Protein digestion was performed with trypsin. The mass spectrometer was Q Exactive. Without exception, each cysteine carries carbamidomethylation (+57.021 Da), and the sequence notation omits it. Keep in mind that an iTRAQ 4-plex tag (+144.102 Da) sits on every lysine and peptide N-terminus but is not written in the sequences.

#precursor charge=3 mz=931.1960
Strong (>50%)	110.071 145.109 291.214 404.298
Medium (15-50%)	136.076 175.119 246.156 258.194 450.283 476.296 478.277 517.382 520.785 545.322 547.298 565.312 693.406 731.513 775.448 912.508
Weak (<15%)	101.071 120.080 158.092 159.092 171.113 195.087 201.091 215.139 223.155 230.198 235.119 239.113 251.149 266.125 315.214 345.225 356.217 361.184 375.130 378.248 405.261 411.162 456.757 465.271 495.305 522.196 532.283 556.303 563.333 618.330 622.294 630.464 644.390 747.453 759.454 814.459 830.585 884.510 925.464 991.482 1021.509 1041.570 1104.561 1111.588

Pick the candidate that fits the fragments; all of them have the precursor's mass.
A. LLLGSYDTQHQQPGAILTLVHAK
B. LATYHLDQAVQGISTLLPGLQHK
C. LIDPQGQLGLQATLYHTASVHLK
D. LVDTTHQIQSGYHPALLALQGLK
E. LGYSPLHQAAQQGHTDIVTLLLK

Choice E, LGYSPLHQAAQQGHTDIVTLLLK.

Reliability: high, 99%
Annotated peaks:
imm(Q) 101.071
imm(H) 110.071
imm(Y) 136.076
cleaved tag 145.109
internal GH 195.087
internal TL 215.139
internal LH-CO 223.155
a1 230.198
internal HT 239.113
internal LH 251.149
b1 258.194
internal HQ 266.125
y1 291.214
b2 315.214
y2 404.298
internal GHTD 411.162
a3 450.283
b7 2+ 456.757
b3 478.277
y3 517.382
b8 2+ 520.785
b4-H2O 547.298
b9 2+ 556.303
b4 565.312
internal PLHQAA 618.330
y4 630.464
y5 731.513
a6 747.453
b6 775.448
y6 830.585
a7 884.510
b7 912.508
b9 1111.588